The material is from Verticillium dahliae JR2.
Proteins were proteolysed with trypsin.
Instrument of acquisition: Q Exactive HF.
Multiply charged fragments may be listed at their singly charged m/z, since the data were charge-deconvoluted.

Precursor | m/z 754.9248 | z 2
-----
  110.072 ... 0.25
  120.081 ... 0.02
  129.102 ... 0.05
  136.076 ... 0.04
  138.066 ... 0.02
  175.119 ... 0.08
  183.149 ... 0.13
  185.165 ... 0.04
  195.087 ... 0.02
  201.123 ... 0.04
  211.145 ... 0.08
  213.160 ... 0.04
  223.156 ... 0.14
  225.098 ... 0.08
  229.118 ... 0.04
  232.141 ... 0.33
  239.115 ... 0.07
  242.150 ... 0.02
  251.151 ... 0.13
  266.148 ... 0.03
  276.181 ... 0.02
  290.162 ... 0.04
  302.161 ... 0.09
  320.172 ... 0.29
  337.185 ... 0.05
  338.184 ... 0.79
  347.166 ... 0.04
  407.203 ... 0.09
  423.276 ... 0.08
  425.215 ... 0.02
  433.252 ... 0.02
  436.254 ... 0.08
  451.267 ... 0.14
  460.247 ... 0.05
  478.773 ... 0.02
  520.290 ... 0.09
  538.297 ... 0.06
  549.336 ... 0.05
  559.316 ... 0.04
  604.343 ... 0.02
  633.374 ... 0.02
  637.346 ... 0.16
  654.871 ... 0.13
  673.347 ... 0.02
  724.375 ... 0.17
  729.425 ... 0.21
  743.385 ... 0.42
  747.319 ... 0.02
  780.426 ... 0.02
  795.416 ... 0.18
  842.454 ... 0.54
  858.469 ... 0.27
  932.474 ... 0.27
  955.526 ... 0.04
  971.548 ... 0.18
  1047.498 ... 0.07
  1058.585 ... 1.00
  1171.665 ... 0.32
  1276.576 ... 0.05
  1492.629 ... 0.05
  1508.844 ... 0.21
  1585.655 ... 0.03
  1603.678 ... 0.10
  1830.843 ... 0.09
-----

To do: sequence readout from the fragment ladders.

Precursor m/z = 754.9248, charge = 2+, neutral mass = 1507.835 Da.

y ladder, starting at 19.018 for water plus a proton, read from the C-terminus:
y1 175.119: +156.101 = R
y2 232.141: +57.022 = G
y3 347.166: +115.025 = D
y4 460.247: +113.081 = L/I
y5 559.316: +99.069 = V
y7 729.425: +170.109 = perhaps A + V, or G + L/I (order unknown)
y8 858.469: +129.044 = E
y9 971.548: +113.079 = L/I
y10 1058.585: +87.037 = S
y11 1171.665: +113.080 = L/I
The last y ion falls 337.18 short of MH+, which corresponds to residues not identified by this step

b ladder (N-terminus first), start = proton (1.007):
b2 201.123: +200.116 = perhaps L/I + S, or T + V (order unknown)
b3 338.184: +137.061 = H
b4 451.267: +113.083 = L/I
b5 538.297: +87.030 = S
b7 780.426: +242.129 = perhaps E + L/I, or K + N (order unknown)

The steps fix [gap 200.116]HLSLE[gap 170.109]VLDGR, where a mass stands for residues that they leave open. Any L could be I.

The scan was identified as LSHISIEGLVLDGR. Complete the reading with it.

Gap 200.116 -> LS (200.116)
Gap 170.109 -> GL (170.106)
Peptide mass: 1507.836 Da (calculated).

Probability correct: 0.99
What each peak is:
y1 +R: 175.12
y2 +G: 232.14
y3 +D: 347.17
y4 +L: 460.25
y5 +V: 559.32
y7 +GL: 729.43
y8 +E: 858.47
y9 +I: 971.55
y10 +S: 1058.59
y11 +I: 1171.67
y12²⁺ +H: 654.87
b2 +LS: 201.12
b3 +H: 338.18
b4 +I: 451.27
b5 +S: 538.30
b7 +IE: 780.43
b3-H2O: 320.17
b4-H2O: 433.25
b5-H2O: 520.29
b6-H2O: 633.37
p: 1508.84
LV-CO internal: 185.17
LV internal: 213.16
HI-CO internal: 223.16
SH internal: 225.10
LD internal: 229.12
HI internal: 251.15
SHIS internal: 425.22
H immonium: 110.07